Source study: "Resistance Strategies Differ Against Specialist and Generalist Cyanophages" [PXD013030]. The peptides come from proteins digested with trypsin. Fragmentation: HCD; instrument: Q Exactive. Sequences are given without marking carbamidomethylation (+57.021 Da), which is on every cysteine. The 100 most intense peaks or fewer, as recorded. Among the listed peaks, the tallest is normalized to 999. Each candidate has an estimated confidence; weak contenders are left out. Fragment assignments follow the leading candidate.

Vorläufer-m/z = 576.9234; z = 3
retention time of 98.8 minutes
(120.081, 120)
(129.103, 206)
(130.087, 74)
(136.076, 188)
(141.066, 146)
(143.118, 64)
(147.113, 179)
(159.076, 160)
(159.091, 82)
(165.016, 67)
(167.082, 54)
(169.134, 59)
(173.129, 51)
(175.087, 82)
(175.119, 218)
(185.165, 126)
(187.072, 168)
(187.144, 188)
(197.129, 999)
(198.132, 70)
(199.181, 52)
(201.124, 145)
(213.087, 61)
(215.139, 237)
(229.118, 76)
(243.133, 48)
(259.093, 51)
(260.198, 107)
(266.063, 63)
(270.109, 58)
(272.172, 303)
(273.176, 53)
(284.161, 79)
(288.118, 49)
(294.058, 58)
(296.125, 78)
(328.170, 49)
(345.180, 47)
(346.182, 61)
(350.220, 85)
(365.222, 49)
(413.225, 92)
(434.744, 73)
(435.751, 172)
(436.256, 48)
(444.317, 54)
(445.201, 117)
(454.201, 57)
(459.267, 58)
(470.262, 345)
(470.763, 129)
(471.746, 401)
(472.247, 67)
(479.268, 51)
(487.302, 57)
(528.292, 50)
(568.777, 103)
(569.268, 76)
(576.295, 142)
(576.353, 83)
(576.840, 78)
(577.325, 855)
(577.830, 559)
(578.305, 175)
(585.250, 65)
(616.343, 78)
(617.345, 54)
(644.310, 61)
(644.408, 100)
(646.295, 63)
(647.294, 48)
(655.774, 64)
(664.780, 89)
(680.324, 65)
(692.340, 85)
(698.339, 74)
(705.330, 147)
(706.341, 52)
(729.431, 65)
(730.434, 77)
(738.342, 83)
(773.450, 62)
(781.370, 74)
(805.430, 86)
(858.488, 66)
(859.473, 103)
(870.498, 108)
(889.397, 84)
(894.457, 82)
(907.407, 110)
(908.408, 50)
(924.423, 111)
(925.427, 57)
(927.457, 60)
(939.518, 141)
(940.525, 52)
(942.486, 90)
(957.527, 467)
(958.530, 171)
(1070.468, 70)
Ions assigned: 175.119 = y1 | 413.225 = y3 | 705.330 = y5 | 907.407 = y6 | 454.201 = y6^2 | 1070.468 = y7 | 664.780 = y9^2 | 187.072 = b2 | 288.118 = b3 | 889.397 = y6-H2O | 445.201 = y6-H2O^2 | 655.774 = y9-H2O^2 | 270.109 = b3-H2O | 159.076 = a2 | 136.076 = imm. Y | 159.091 = imm. W | 908.408 = y6 13C
Sequence: GETLEEYW[Oxidation]EYTHR
Probability correct: 90%
Lower-ranked matches: none in contention
Modifications: oxidation on W8; Formula: C77H105N19O27; Theoretical neutral mass: 1727.7427 Da; Share of listed intensity explained: 15%; Bonds covered: 8 of 12; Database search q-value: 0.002; Precursor neutral mass: 1727.748 Da; Order not shown by the fragments: G1-E2, E9-Y10, T11-H12